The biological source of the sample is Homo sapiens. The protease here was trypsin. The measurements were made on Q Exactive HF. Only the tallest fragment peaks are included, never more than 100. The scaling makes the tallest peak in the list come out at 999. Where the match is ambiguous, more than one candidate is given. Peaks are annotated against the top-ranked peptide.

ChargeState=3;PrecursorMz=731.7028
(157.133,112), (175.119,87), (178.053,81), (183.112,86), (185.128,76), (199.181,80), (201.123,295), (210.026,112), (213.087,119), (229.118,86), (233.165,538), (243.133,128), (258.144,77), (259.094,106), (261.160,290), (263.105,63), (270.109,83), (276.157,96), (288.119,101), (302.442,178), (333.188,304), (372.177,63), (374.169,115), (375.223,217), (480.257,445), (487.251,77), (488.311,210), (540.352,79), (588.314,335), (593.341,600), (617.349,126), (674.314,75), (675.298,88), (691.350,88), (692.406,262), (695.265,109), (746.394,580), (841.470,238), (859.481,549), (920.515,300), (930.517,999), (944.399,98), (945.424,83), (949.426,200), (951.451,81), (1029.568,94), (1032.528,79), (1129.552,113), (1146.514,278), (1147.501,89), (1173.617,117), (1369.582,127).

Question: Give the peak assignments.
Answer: {"y2 +EK": 276.157, "y3 +V": 375.223, "y4 +L": 488.311, "y5 +E": 617.349, "y6 +E": 746.394, "y7 +L": 859.481, "y8 +A": 930.517, "y9 +V": 1029.568, "y11 +GS": 1173.617, "b2 +FI": 261.160, "b6": 691.350, "b8 +EE": 949.426, "y2-H2O": 258.144, "y7-H2O": 841.470, "b11-H2O": 1146.514, "a2": 233.165, "int(AL-CO)": 157.133, "int(AL)": 185.128, "int(VE-CO)": 201.123, "int(VE)": 229.118, "int(IE)": 243.133, "int(EE)": 259.094, "int(LEE)": 372.177}

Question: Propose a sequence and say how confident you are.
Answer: FIIEGMEEAGSVALEELVEK
Match probability: 0.99
Not ruled out: n/a

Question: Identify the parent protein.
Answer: Beta-Ala-His dipeptidase (CNDP1, Q96KN2), residues 193 to 212.

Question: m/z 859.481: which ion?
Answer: m/z 859.481 is y7: the last 7 residues (LEELVEK), charge 1+.

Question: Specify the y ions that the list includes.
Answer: y2, y3, y4, y5, y6, y7, y8, y9 and y11.